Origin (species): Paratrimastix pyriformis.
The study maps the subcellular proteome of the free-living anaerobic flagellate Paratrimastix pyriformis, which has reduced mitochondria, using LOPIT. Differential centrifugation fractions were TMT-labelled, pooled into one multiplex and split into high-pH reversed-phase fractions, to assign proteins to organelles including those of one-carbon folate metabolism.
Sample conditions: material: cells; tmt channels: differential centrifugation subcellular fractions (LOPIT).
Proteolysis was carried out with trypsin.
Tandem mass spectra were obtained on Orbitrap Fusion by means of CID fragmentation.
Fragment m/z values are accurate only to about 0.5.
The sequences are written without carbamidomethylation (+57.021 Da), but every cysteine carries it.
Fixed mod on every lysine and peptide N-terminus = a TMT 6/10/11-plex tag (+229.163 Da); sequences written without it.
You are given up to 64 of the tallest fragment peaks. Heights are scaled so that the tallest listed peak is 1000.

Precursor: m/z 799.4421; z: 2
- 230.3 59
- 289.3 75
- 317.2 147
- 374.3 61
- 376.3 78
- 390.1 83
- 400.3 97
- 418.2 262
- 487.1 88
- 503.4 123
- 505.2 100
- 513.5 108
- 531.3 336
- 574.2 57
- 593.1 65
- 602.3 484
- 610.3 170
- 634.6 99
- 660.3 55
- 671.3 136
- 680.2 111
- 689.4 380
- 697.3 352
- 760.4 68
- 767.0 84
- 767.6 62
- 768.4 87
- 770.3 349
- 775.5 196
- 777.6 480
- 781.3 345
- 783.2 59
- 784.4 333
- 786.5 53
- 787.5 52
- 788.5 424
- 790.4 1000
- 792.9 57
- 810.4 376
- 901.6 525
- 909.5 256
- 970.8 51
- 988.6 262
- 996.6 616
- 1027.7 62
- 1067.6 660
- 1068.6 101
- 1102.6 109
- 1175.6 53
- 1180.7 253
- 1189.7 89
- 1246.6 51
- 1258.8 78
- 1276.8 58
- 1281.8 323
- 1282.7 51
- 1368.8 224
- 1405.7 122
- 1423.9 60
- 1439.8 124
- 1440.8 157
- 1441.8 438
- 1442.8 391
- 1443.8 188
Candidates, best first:
- STLASVLSGGSSFR | very strong
Mods: only the fixed ones; Elemental formula: C66[13C]4H117N18[15N]O23; Monoisotopic mass: 1596.8674 Da; Matched intensity: 64%; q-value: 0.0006
Fragment annotation: 289.3 = a1 | 317.2 = b1 | 390.1 = a2 | 400.3 = b2-H2O | 418.2 = b2 | 503.4 = a3 | 531.3 = b3 | 602.3 = b4 | 610.3 = y6 | 671.3 = b5-H2O | 680.2 = y7-NH3 | 689.4 = b5 | 697.3 = y7 | 760.4 = a6 | 788.5 = b6 | 790.4 = p-H2O++ | 810.4 = y8 | 901.6 = b7 | 909.5 = y9 | 988.6 = b8 | 996.6 = y10 | 1027.7 = b9-H2O | 1067.6 = y11 | 1068.6 = y11 isotope | 1102.6 = b10 | 1180.7 = y12 | 1189.7 = b11 | 1258.8 = b12-H2O | 1276.8 = b12 | 1281.8 = y13 | 1282.7 = y13 isotope | 1405.7 = b13-H2O | 1423.9 = b13